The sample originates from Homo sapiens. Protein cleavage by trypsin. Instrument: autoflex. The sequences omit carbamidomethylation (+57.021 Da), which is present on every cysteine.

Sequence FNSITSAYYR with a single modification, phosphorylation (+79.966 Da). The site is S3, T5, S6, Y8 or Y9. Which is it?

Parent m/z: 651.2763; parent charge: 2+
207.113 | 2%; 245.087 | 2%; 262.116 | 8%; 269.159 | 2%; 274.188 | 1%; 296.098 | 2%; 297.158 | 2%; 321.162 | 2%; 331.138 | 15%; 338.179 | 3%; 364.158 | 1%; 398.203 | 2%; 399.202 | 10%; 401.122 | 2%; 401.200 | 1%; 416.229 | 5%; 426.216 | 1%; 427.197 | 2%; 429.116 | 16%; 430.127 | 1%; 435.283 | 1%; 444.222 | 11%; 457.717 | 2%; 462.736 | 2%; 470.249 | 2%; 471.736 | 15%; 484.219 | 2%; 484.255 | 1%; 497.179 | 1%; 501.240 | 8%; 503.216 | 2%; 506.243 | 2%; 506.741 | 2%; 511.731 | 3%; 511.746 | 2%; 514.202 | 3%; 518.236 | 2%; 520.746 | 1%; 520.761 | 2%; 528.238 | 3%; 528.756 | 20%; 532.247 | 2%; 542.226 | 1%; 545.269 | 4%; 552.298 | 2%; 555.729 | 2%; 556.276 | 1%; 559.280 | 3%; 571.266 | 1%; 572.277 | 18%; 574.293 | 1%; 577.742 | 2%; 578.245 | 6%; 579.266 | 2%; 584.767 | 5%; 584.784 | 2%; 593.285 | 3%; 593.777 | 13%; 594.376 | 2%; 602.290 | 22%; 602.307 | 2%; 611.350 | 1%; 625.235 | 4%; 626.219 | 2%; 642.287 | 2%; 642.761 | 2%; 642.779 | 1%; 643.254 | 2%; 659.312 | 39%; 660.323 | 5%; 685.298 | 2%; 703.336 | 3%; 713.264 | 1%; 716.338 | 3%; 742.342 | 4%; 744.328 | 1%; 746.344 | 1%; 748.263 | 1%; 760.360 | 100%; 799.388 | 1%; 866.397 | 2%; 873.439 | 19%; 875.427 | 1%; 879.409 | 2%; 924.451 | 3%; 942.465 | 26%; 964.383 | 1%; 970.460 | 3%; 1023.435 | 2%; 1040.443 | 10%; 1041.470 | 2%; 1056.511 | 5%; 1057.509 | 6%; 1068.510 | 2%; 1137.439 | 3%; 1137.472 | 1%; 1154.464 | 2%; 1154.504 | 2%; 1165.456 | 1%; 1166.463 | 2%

It sits on S3: FNS[+79.9663]ITSAYYR. What is seen for b_3 at 429.116, y_6 at 760.360 and y_7 at 873.439 fits S3 and does not fit T5. Placement on S3 fits y_5 at 659.312, y_6 at 760.360 and y_7 at 873.439; placement on S6 does not. Judged by y_5 at 659.312, y_6 at 760.360 and y_7 at 873.439, the fit is to S3 and not to Y8.

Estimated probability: 99%
What each peak is: 262.116 b_2 | 321.162 y_2-NH3 | 331.138 b_3-H3PO4 | 338.179 y_2 | 401.122 a_3 | 429.116 b_3 | 444.222 b_4-H3PO4 | 471.736 y_8-H3PO4++ | 484.219 y_3-NH3 | 501.240 y_3 | 528.756 y_9-H3PO4++ | 545.269 b_5-H3PO4 | 572.277 y_4 | 577.742 y_9++ | 602.290 precursor-H3PO4++ | 625.235 b_5-H2O | 626.219 b_5-NH3 | 642.287 precursor-H2O++ | 642.761 precursor-NH3++ | 643.254 b_5 | 659.312 y_5 | 703.336 b_7-H3PO4 | 713.264 b_6-NH3 | 742.342 y_6-H2O | 760.360 y_6 | 866.397 b_8-H3PO4 | 873.439 y_7 | 942.465 y_8-H3PO4 | 964.383 b_8 | 1023.435 y_8-NH3 | 1040.443 y_8 | 1056.511 y_9-H3PO4 | 1057.509 y_9-H3PO4 13C | 1137.472 y_9-NH3 | 1154.504 y_9